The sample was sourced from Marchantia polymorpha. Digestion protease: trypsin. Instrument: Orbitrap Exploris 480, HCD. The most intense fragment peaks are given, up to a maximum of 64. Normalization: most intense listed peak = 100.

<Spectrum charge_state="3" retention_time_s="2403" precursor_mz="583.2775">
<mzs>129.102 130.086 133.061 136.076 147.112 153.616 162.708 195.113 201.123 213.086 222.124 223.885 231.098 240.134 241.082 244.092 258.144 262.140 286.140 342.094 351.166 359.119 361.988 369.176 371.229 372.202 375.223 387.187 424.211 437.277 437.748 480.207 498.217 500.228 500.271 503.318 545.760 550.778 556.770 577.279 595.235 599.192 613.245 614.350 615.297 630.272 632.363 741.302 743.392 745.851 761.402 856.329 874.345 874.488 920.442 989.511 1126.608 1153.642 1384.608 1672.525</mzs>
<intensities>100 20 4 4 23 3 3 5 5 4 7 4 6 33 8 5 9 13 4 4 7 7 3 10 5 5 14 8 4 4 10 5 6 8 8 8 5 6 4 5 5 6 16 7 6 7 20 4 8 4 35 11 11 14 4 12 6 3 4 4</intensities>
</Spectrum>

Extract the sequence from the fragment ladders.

The precursor is at m/z 583.2775, its charge is 3+, and its neutral mass is 1746.811 Da.

y series read C-terminus first; origin at water plus a proton (19.018):
y1 147.112: +128.094 = K
y2 262.140: +115.028 = D
y3 375.223: +113.083 = L/I
y4 503.318: +128.095 = K
y5 632.363: +129.045 = E
y6 761.402: +129.039 = E
y7 874.488: +113.086 = L/I
y8 989.511: +115.023 = D
Subtract the last y ion from the whole peptide (MH+): 758.31 = residues left unassigned

b ions: N-terminus first, starting mass one proton (1.007):
b2 258.144: +257.137 = a mass that would fit E + K, or R + T
b3 387.187: +129.043 = E
b(n) 874.345: +487.158 = residues left unassigned

Across the two ladders, b 387.187 to the complement of y 989.511: 372.13 = residues left unassigned

That gives [gap 257.137]E[gap 372.13]DLEEKLDK; these steps do not settle the rest. Each L may be isoleucine.

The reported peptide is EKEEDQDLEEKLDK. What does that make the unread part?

- EK: calculated 257.138, observed 257.137
- EDQ: calculated 372.128, observed 372.13
Peptide mass: 1746.816 Da (calculated).

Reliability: firm, 99%
Fragment annotation:
y1-H2O 129.10
y1-NH3 130.09
y1 147.11
b2-H2O 240.13
int(DQ) 244.09
b2 258.14
y2 262.14
int(DQD) 359.12
b3-H2O 369.18
int(EKL) 371.23
y6-H2O++ 372.20
y3 375.22
b3 387.19
y7++ 437.75
b4-H2O 498.22
int(LEEK) 500.27
y4 503.32
y9-NH3++ 550.78
prec-H2O+++ 577.28
b5-H2O 613.25
y5-H2O 614.35
y5 632.36
b6-H2O 741.30
y6-H2O 743.39
y12++ 745.85
y6 761.40
b7-H2O 856.33
b7 874.35
y7 874.49
y8 989.51